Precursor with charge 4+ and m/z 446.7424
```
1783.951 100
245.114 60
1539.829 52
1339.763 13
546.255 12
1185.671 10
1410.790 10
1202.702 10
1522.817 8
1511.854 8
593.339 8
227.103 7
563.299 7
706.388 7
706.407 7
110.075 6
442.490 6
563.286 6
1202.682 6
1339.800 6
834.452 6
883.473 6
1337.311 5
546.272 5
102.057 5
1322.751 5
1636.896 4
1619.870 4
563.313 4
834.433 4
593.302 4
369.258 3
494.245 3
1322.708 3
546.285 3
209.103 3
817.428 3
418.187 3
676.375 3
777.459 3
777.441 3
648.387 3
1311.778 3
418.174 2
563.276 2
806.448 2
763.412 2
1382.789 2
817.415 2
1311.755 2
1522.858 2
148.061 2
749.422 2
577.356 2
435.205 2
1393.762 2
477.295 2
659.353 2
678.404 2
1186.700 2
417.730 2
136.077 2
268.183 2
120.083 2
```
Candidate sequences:
#1 KRYDLSALVRHAEPE (confident, 99%)
Modifications: none | Chemical formula: C78H126N24O24 | Calculated mass: 1782.9377 Da | Matched intensity: 73% | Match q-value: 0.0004 | Protein match: Cation-independent mannose-6-phosphate receptor (IGF2R, P11717) | Taxon: Homo sapiens
Labelled peaks:
136.077  immonium Y
148.061  y(1)
209.103  internal-HA
227.103  y(2)-H2O
245.114  y(2)
417.730  b(7)(2+)
442.490  parent-NH3(4+)
494.245  internal-RHAE
546.272  b(4)-NH3
563.299  b(4)
593.339  b(10)-NH3(2+)
648.387  a(5)
659.353  b(5)-NH3
676.375  b(5)
763.412  b(6)
817.415  b(7)-NH3
834.452  b(7)
1185.671  b(10)-NH3
1202.702  b(10)
1322.751  b(11)-NH3
1339.763  b(11)
1393.762  b(12)-NH3
1410.790  b(12)
1511.854  a(13)
1522.817  b(13)-NH3
1539.829  b(13)
1619.870  b(14)-NH3
1636.896  b(14)
1783.951  parent

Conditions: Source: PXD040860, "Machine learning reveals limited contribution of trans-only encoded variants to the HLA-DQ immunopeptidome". The sample comes from Homo sapiens. Recorded for this sample: run type: fraction series; strain: IHW09090; material: HLA-homozygous B lymphoblastoid cells; medium: RPMI with 15% fetal bovine serum and sodium pyruvate; extract: HLA-DQ-bound peptides (SPVL3 antibody affinity eluate); fraction: RP-HPLC fraction 20. Measurement was carried out with no protease digestion. Source instrument: TripleTOF 5600.